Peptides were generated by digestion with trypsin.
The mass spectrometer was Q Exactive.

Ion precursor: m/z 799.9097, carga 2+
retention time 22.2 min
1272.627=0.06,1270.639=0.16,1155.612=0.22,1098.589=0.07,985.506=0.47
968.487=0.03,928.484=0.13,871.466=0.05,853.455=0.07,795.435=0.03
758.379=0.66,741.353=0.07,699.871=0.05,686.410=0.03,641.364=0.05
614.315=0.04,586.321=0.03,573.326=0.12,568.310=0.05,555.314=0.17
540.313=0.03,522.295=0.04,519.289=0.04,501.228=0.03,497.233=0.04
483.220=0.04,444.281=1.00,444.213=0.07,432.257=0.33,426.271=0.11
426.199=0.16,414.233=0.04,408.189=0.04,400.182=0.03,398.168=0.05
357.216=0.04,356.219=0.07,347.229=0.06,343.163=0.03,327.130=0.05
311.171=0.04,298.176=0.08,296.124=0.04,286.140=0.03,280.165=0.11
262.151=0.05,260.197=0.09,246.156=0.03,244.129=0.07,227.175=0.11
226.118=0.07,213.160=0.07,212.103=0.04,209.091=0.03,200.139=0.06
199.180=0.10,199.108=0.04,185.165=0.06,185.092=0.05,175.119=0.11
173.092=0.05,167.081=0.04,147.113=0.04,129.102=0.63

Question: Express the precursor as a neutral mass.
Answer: 1597.805 Da, from (m/z − 1.00728) × 2.

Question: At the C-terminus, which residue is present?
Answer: That is arginine (R).

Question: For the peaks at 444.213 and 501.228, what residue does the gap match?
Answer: The gap equals 57.015 and corresponds to glycine (G), which has a residue mass of 57.021.

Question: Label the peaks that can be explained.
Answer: 175.119 = y1 +R, 262.151 = y2 +S, 432.257 = y4 +AV, 758.379 = y7 +PND, 871.466 = y8 +I, 928.484 = y9 +G, 985.506 = y10 +G, 1098.589 = y11 +L, 1155.612 = y12 +G, 1270.639 = y13 +D, 699.871 = y14^2 +K, 444.213 = b4, 501.228 = b5 +G, 614.315 = b6 +L, 741.353 = y7-17, 853.455 = y8-18, 968.487 = y10-17, 311.171 = b3-18, 426.199 = b4-18, 483.220 = b5-18, 173.092 = a2, 586.321 = a6, 200.139 = internal AK, 212.103 = internal PN, 244.129 = internal KD, 286.140 = internal DGL, 327.130 = internal PND, 343.163 = internal DGLG, 398.168 = internal PNDA, 400.182 = internal NDAV, 414.233 = internal KDGL, 497.233 = internal PNDAV

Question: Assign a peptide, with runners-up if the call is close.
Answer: EAKDGLGGIPNDAVSR, 0.99

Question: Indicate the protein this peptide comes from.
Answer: Uncharacterized protein (AA0117_g7294, A0A177DGM9, Alternaria alternata), residues 81 to 96.

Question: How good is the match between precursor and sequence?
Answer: The error is -0.7 ppm relative to the theoretical m/z of 799.9103.